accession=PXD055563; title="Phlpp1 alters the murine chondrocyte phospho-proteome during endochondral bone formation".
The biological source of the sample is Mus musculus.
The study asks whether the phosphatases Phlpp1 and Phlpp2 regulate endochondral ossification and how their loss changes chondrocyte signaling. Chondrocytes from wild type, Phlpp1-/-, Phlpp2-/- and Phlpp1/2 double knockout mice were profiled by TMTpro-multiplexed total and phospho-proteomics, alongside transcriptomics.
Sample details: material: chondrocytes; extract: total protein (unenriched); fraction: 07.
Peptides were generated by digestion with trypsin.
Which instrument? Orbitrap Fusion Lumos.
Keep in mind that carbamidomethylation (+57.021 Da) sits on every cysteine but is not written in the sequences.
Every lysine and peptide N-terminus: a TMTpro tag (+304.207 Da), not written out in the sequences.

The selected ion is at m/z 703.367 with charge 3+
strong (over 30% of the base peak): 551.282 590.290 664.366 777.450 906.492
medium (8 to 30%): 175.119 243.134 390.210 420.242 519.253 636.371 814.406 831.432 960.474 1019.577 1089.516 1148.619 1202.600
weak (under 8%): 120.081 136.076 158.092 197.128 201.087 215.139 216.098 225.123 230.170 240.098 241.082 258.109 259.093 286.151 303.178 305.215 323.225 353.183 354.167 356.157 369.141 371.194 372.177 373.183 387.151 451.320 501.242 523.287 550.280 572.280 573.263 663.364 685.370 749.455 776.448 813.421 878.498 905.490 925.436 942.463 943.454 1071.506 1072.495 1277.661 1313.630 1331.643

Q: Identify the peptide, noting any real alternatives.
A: DMLLELEEQLAESQR 99%

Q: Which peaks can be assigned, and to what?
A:
  158.09 y1-NH3+
  175.12 y1+
  201.09 internal AE
  215.14 internal LE-CO
  216.10 internal SQ
  225.12 internal LE-H2O
  240.10 internal EQ-H2O
  241.08 internal EE-H2O
  243.13 internal LE
  258.11 internal EQ
  259.09 internal EE
  286.15 y2-NH3+
  303.18 y2+
  305.22 whole tag
  353.18 internal EQL-H2O
  354.17 internal ELE-H2O
  369.14 internal EEQ-H2O
  371.19 internal EQL
  372.18 internal ELE
  373.18 y3-NH3+
  387.15 internal EEQ
  390.21 y3+
  420.24 b1+
  501.24 y4-H2O+
  519.25 y4+
  523.29 a2+
  551.28 b2+
  572.28 y5-H2O+
  573.26 y5-NH3+
  590.29 y5+
  636.37 a3+
  664.37 b3+
  685.37 y6-H2O+
  749.46 a4+
  777.45 b4+
  813.42 y7-H2O+
  814.41 y7-NH3+
  831.43 y7+
  878.50 a5+
  906.49 b5+
  942.46 y8-H2O+
  943.45 y8-NH3+
  960.47 y8+
  1019.58 b6+
  1071.51 y9-H2O+
  1072.50 y9-NH3+
  1089.52 y9+
  1148.62 b7+
  1202.60 y10+
  1277.66 b8+
  1313.63 y11-H2O+
  1331.64 y11+